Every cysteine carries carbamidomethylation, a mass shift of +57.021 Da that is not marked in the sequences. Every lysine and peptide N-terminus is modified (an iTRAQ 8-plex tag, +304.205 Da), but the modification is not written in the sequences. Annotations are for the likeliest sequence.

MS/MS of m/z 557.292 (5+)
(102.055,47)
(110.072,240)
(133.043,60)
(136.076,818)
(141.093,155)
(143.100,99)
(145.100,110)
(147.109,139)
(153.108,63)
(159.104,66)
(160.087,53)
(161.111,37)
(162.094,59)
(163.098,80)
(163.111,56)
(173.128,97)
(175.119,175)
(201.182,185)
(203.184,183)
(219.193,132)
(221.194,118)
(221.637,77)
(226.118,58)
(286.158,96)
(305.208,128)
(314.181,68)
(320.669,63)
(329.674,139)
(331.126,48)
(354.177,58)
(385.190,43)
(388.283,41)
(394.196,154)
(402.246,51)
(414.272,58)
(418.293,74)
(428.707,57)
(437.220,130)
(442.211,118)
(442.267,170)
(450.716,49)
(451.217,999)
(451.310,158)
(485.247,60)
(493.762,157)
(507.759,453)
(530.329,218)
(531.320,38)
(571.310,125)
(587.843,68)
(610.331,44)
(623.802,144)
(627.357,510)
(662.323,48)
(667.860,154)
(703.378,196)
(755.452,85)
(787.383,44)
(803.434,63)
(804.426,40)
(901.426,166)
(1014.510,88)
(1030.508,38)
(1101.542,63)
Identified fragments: 102.055 E immonium, 110.072 H immonium, 133.043 C(cam) immonium, 136.076 Y immonium, 175.119 y1, 221.637 b1++, 226.118 internal PQ, 286.158 b2++, 305.208 tag ion, 314.181 y5++, 320.669 b3-H2O++, 329.674 b3++, 331.126 internal SEN, 354.177 internal PQQ, 385.190 b4-H2O++, 394.196 b4++, 402.246 y3, 414.272 a1, 442.211 b5-H2O++, 442.267 b1, 451.217 b5++, 507.759 b6++, 530.329 y6++, 571.310 b2, 587.843 y7++, 610.331 y5-NH3, 623.802 b8-H2O++, 627.357 y5, 667.860 y8++, 703.378 y9++, 787.383 b4, 803.434 y11++, 901.426 b5, 1014.510 b6
Proposed peptides:
1. HESENLYSIACDKPQQVR	99%
Modifications: only the fixed ones
Monoisotopic mass: 2781.4329 Da
Matched intensity: 69%
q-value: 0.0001
From protein: Collagen alpha-2(VI) chain (COL6A2, P12110)
Organism: Homo sapiens
Observed mass: 2781.424 Da

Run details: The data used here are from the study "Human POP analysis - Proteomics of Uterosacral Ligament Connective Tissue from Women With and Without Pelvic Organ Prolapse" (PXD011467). Origin (species): Homo sapiens. Experimental condition: material: uterosacral ligament connective tissue. Protease used: trypsin. Data acquired on Q Exactive.